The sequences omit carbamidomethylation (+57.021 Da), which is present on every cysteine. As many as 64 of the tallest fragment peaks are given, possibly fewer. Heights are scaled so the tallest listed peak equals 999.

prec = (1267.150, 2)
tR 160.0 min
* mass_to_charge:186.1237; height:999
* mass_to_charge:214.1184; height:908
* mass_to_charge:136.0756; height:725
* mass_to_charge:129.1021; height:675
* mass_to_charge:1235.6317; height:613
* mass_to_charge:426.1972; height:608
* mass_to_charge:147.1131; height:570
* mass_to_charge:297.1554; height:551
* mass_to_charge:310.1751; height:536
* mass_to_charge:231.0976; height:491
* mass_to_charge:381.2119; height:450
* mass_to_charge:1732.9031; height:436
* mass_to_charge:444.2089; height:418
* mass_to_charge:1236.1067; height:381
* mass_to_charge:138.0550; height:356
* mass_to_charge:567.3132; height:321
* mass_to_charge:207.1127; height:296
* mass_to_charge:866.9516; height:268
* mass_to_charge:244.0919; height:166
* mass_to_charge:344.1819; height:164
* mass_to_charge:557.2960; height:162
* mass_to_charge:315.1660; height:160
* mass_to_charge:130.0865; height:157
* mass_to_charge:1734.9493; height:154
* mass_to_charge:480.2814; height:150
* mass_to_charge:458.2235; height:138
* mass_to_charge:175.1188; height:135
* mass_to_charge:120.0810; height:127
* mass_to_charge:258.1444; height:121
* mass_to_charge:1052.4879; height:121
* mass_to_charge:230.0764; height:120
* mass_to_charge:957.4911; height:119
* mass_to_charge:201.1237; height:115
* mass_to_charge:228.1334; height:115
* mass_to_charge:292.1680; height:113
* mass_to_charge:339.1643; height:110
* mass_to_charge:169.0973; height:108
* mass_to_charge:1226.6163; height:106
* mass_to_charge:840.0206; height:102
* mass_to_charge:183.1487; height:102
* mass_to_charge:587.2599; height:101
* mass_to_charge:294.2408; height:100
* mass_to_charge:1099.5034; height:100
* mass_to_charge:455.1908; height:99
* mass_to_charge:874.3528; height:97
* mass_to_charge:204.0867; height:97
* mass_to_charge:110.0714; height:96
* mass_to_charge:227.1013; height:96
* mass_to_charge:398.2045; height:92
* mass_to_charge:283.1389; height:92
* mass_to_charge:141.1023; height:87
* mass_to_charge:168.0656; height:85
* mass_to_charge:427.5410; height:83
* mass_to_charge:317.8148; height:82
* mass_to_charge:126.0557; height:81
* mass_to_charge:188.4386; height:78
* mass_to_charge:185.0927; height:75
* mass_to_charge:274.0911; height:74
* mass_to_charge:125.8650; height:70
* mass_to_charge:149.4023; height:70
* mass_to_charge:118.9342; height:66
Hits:
1. NVTELNEPLSNEERNLLSVAYK picked at isotope +1 (90%)
Calculated mass: 2531.2867 Da | Explained intensity: 67% | Backbone bonds with an ion: 10 of 21 | Species: Homo sapiens
Assignments:
  129.1021 y1-H2O
  130.0865 y1-NH3
  136.0756 imm Y
  147.1131 y1
  186.1237 a2
  201.1237 internal-VT
  214.1184 b2
  227.1013 internal-EP
  228.1334 internal-LN
  231.0976 internal-TE
  244.0919 internal-NE
  258.1444 internal-SVA
  292.1680 y2-H2O
  297.1554 b3-H2O
  310.1751 y2
  315.1660 b3
  344.1819 internal-TEL
  381.2119 y3
  426.1972 b4-H2O
  444.2089 b4
  458.2235 internal-TELN
  480.2814 y4
  557.2960 b5
  567.3132 y5
  866.9516 y15++
  1732.9031 y15

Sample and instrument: organism=Homo sapiens. Conditions of this sample: material: peripheral blood mononuclear cells; treatment: inflammatory stimulation; extract: cytoplasmic protein fraction; method: Q Exactive, shotgun LC-MS/MS. Digested with trypsin. Fragmentation was done with HCD.